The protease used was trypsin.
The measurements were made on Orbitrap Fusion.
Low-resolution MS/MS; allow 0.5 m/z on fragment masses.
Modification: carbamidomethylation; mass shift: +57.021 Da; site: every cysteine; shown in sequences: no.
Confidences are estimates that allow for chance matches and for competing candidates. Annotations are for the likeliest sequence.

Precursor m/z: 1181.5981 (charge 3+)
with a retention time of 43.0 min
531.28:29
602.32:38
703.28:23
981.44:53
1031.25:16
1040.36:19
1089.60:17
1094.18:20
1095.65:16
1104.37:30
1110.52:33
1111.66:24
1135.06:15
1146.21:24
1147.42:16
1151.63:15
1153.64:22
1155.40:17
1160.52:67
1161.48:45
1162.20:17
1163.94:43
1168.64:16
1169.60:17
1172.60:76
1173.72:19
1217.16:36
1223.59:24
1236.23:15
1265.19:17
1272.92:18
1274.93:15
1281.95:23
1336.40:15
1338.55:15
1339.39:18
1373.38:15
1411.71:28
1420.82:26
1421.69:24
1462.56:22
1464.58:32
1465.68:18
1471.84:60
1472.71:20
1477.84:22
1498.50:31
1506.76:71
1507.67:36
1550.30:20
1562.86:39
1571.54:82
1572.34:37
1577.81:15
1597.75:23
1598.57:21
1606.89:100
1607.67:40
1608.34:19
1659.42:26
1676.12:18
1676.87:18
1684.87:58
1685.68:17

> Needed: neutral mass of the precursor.
It comes to 3541.772 Da, via (m/z − 1.00728) × 3.

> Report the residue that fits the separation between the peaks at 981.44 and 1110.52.
The observed gap, 129.08, agrees with the residue mass of glutamate (E), 129.04.

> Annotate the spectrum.
y5 531.28; y6 +A 602.32; y7 +T 703.28; y9 +DY 981.44; y10 +E 1110.52; y11 +I 1223.59; y13 +QI 1464.58; y14 +L 1577.81; y23++ 1274.93; y30++ 1608.34; b20++ 1040.36; b21++ +Q 1104.37; b22++ +I 1160.52; b23++ +I 1217.16; b24++ +E 1281.95; b25++ +D 1339.39; b26++ +Y 1420.82; b28++ +TA 1506.76; b29++ +E 1571.54; b30++ +A 1606.89; b32++ +GV 1684.87; b20-H2O++ 1031.25; b22-H2O++ 1151.63; b26-H2O++ 1411.71; b30-H2O++ 1597.75; y10 isotope 1111.66; y13 isotope 1465.68

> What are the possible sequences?
VLDDHGLSASQLTISDEALLQIIEDYTAEAGVR, 0.99

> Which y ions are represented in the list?
y5, y6, y7, y9, y10, y11, y13, y14, y23 and y30.

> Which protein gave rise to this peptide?
Lon protease (lon, A0AAC9W4H8), residues 507 to 539.

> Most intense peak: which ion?
The ion at m/z 1606.89 is b30++, corresponding to the first 30 residues (VLDDHGLSASQLTISDEALLQIIEDYTAEA), charge 2+.

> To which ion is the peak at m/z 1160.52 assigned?
At m/z 1160.52: b22++, corresponding to the first 22 residues (VLDDHGLSASQLTISDEALLQI), charge 2+.